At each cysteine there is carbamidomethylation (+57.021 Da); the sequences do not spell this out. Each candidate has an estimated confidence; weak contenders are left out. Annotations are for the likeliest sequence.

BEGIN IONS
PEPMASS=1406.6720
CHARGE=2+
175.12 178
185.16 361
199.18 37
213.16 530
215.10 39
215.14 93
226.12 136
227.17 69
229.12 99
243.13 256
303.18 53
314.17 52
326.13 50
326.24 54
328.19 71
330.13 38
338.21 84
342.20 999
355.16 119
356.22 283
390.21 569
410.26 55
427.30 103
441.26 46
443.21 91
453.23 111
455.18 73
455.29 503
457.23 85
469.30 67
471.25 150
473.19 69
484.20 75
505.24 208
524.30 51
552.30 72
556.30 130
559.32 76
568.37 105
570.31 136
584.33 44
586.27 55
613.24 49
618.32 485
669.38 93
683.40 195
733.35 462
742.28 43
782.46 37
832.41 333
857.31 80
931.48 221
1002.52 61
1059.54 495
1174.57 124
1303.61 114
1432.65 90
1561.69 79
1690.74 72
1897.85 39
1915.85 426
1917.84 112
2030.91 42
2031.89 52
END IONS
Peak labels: b3 342.20, y3 390.21, b2 213.16, b4 455.29, y10 1059.54, y5 618.32, y6 733.35, y17 1915.85, a2 185.16, y7 832.41, internal IEL 356.22, internal IE 243.13, y8 931.48, y4 505.24, b6 683.40, y1 175.12, internal ELLD 471.25, internal PQ 226.12, y11 1174.57, internal PQE 355.16, y12 1303.61, b5 568.37, internal LD 229.12, internal IE-CO 215.14, internal LDVD 443.21, y13 1432.65, internal IEL-H2O 338.21, y14 1561.69, internal PQEE 484.20, y15 1690.74, internal LDV 328.19, internal LL 227.17, internal IELL 469.30, y9 1002.52, y2 303.18, internal VVD 314.17, internal PQEEE 613.24, internal PQEEEE 742.28, y17-H2O 1897.85, internal DV 215.10, internal DVD 330.13, b7 782.46, internal LL-CO 199.18
Best match: VIELLDVDPQEEEEDGAVVDLDSQR
Chance of being right: 99%
Next best: none close
Modified residues: none; Molecular formula: C118H190N30O49; Precursor error: -0.1 ppm; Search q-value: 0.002; Neutral mass: 2811.329 Da; Peptide ends: one end was not made by the enzyme

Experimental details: Organisms in this study: Spodoptera frugiperda and Trichoplusia ni. The sample: strain: Sf21; material: cells; extract: tryptic peptides, high pH reversed-phase prefractionated; method: MaxQuant Andromeda peak list, HCD FTMS. Proteins were subjected to digestion with trypsin. Fragment peaks have been charge-reduced to 1+ wherever their charge could be determined.